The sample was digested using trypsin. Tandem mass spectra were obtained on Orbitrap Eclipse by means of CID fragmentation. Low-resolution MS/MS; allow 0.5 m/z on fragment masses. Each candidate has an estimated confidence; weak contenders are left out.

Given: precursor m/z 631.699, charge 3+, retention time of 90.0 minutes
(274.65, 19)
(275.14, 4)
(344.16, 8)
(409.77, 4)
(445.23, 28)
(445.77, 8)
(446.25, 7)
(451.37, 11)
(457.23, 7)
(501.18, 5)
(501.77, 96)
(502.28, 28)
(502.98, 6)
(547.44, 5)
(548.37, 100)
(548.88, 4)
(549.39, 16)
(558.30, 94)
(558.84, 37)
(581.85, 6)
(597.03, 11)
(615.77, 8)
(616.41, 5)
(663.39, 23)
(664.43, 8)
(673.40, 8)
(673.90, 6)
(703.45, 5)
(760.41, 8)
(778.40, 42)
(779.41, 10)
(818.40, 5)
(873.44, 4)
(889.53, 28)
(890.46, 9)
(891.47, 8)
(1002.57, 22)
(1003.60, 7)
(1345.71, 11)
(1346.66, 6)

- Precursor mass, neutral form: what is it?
  First m/z − 1.00728, then × 3: 1892.075 Da.

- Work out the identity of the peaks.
  y2++ at 274.65, b5++ at 409.77, b6++ at 445.23, y1 at 451.37, b7++ at 501.77, y2 at 548.37, b8++ at 558.30, b9++ at 615.77, y3 at 663.39, b10++ at 673.40, b4 at 703.45, y4-H2O at 760.41, y4 at 778.40, y4 isotope at 779.41, b5 at 818.40, y5-H2O at 873.44, b6 at 889.53, b6 isotope at 890.46, y5 at 891.47, b7 at 1002.57, b7 isotope at 1003.60, b10 at 1345.71, b10 isotope at 1346.66

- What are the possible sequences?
  (tmtpro)-ALDVDALLDDPK(tmtpro) (firm, 99%)

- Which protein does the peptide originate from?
  Arsenical pump-driving ATPase (KY5_4332c, A0A291QC27), residues 27 to 38.

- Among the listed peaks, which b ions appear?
  b4, b5, b6, b7, b8, b9 and b10.

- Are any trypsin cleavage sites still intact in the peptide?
  No site was missed.

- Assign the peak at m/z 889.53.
  The peak at m/z 889.53 is assigned to b6, which represents the first 6 residues (ALDVDA), charge 1+.